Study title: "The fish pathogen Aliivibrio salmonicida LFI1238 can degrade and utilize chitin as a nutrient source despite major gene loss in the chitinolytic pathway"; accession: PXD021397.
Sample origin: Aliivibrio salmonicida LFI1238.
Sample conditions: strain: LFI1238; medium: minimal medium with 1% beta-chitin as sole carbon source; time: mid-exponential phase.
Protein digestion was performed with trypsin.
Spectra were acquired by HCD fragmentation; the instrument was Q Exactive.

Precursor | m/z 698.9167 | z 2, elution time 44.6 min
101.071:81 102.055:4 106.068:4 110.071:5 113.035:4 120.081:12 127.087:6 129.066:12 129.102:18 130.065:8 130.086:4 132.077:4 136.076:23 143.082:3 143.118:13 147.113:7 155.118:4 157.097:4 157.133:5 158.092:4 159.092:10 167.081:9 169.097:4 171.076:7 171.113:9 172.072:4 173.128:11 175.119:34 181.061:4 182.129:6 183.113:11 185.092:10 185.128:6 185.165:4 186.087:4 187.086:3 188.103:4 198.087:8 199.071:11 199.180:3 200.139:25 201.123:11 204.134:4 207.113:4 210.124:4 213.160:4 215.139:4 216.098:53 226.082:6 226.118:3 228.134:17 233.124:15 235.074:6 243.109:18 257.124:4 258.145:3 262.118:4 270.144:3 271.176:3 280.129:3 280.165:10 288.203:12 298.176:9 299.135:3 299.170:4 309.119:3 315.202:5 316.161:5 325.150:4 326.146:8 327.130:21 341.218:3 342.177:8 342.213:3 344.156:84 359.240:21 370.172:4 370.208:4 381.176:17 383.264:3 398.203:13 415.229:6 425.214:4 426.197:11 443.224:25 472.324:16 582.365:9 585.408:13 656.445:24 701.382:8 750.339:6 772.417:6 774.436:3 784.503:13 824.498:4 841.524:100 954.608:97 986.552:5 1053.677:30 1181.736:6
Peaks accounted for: 101.071 [immonium Q] | 143.118 [internal LG-CO] | 157.133 [internal AL-CO] | 158.092 [y1-NH3] | 171.113 [internal LG] | 175.119 [y1] | 185.128 [internal AL] | 185.165 [internal VL-CO] | 186.087 [internal GQ] | 188.103 [a2] | 198.087 [b2-H2O] | 199.071 [b2-NH3] | 200.139 [internal QV-CO] | 213.160 [internal VL] | 216.098 [b2] | 228.134 [internal QV] | 243.109 [internal NQ] | 257.124 [internal GQA] | 271.176 [y2-NH3] | 288.203 [y2] | 299.170 [internal LGQ] | 316.161 [a3] | 326.146 [b3-H2O] | 327.130 [b3-NH3] | 341.218 [internal QVL] | 342.177 [internal NQV] | 342.213 [y3-NH3] | 344.156 [b3] | 359.240 [y3] | 370.208 [internal LGQA] | 415.229 [a4] | 425.214 [b4-H2O] | 426.197 [b4-NH3] | 443.224 [b4] | 472.324 [y4] | 585.408 [y5] | 656.445 [y6] | 784.503 [y7] | 824.498 [y8-NH3] | 841.524 [y8] | 954.608 [y9] | 1053.677 [y10] | 1181.736 [y11]
Rank 1: TNQVLGQALLALR
Match confidence: 99%
Molecular formula: C61H109N19O18 | Calculated monoisotopic mass: 1395.8198 Da | Matched intensity: 68% | Cleavages seen: 11 of 12 | Organism: Aliivibrio salmonicida